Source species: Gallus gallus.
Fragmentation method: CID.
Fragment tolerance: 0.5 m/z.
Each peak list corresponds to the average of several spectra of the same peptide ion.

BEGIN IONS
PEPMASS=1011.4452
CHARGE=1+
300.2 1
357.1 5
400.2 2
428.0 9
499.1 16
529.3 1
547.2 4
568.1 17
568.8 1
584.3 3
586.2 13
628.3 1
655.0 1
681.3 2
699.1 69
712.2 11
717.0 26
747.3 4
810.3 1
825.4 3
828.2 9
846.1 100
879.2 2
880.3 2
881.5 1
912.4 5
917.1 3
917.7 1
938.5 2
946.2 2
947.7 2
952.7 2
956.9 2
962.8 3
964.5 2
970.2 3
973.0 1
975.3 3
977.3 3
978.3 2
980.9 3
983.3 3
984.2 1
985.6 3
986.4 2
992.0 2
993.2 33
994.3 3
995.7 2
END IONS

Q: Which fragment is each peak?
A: 428.0 b5, 499.1 b6, 568.1 b7-H2O, 586.2 b7, 699.1 b8-H2O, 712.2 y7, 717.0 b8, 828.2 b9-H2O, 846.1 b9, 993.2 p-H2O

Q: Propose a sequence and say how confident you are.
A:
#1 (+42.01)-GSIGAASMEF 0.99

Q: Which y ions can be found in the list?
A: y7.

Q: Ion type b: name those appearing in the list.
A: b5, b6, b7, b8 and b9.